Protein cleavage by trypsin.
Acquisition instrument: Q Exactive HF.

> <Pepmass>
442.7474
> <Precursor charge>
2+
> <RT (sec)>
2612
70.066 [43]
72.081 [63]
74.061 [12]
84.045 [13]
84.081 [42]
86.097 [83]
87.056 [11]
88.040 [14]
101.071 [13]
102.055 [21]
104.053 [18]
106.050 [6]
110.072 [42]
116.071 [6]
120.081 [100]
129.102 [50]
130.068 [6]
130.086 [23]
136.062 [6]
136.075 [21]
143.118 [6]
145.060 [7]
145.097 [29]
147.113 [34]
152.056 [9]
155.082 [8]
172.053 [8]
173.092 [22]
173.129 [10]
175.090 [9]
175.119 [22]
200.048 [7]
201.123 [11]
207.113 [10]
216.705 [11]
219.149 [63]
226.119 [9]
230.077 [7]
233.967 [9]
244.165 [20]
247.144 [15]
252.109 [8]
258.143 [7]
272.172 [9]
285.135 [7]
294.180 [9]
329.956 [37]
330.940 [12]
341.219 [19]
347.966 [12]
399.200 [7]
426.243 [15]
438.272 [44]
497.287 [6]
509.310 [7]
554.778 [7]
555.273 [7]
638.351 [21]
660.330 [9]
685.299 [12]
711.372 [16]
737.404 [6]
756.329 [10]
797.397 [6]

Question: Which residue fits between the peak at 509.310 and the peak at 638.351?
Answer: Spacing 129.041 -> glutamate (E), residue mass 129.043.

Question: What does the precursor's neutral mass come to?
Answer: 883.480 Da, which is the difference m/z − 1.00728 multiplied by 2.

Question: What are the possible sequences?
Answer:
  FVEAPPPK - 0.99

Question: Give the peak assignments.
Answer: 70.066 = imm(P), 72.081 = imm(V), 84.045 = imm(E-H2O), 84.081 = imm(K-NH3), 102.055 = imm(E), 120.081 = imm(F), 129.102 = y1-H2O, 130.086 = y1-NH3, 147.113 = y1, 219.149 = a2, 244.165 = y2, 247.144 = b2, 341.219 = y3, 438.272 = y4, 509.310 = y5, 638.351 = y6